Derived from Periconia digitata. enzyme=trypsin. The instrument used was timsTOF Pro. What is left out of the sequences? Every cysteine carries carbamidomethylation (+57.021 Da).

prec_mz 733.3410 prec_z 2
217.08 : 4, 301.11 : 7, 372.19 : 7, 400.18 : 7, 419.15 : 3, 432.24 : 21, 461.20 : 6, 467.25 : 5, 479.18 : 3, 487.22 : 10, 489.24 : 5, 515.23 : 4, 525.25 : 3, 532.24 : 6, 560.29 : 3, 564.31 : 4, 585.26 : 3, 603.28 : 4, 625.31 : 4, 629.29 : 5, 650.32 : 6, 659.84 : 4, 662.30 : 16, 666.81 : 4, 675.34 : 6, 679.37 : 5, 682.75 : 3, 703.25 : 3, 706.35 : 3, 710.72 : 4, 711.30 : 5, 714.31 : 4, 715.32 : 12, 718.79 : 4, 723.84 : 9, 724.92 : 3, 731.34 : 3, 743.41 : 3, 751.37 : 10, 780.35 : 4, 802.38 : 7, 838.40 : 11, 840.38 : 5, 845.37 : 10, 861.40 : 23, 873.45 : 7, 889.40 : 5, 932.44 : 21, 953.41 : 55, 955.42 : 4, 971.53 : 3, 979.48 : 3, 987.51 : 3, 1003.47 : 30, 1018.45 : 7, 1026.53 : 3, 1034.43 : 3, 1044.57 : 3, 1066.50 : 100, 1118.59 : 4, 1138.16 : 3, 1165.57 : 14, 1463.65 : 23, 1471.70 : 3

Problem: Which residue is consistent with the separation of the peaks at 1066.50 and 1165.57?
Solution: The two peaks differ by 99.07; this matches valine (V), residue mass 99.07.

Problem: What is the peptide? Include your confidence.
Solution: GGDAVLDSTSMPSTK
Confidence: very strong, 99%

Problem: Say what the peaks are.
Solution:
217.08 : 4 [?], 301.11 : 7 [b4], 372.19 : 7 [a5], 400.18 : 7 [b5], 419.15 : 3 [?], 432.24 : 21 [y4], 461.20 : 6 [?], 467.25 : 5 [?], 479.18 : 3 [?], 487.22 : 10 [?], 489.24 : 5 [?], 515.23 : 4 [?], 525.25 : 3 [y10-NH3^2+], 532.24 : 6 [?], 560.29 : 3 [?], 564.31 : 4 [?], 585.26 : 3 [?], 603.28 : 4 [?], 625.31 : 4 [?], 629.29 : 5 [?], 650.32 : 6 [y6], 659.84 : 4 [?], 662.30 : 16 [?], 666.81 : 4 [?], 675.34 : 6 [?], 679.37 : 5 [?], 682.75 : 3 [?], 703.25 : 3 [?], 706.35 : 3 [?], 710.72 : 4 [?], 711.30 : 5 [?], 714.31 : 4 [?], 715.32 : 12 [b8], 718.79 : 4 [?], 723.84 : 9 [?], 724.92 : 3 [?], 731.34 : 3 [?], 743.41 : 3 [?], 751.37 : 10 [y7], 780.35 : 4 [?], 802.38 : 7 [?], 838.40 : 11 [y8], 840.38 : 5 [?], 845.37 : 10 [?], 861.40 : 23 [?], 873.45 : 7 [?], 889.40 : 5 [?], 932.44 : 21 [?], 953.41 : 55 [y9], 955.42 : 4 [?], 971.53 : 3 [?], 979.48 : 3 [?], 987.51 : 3 [?], 1003.47 : 30 [?], 1018.45 : 7 [?], 1026.53 : 3 [?], 1034.43 : 3 [b11], 1044.57 : 3 [?], 1066.50 : 100 [y10], 1118.59 : 4 [?], 1138.16 : 3 [?], 1165.57 : 14 [y11], 1463.65 : 23 [?], 1471.70 : 3 [?]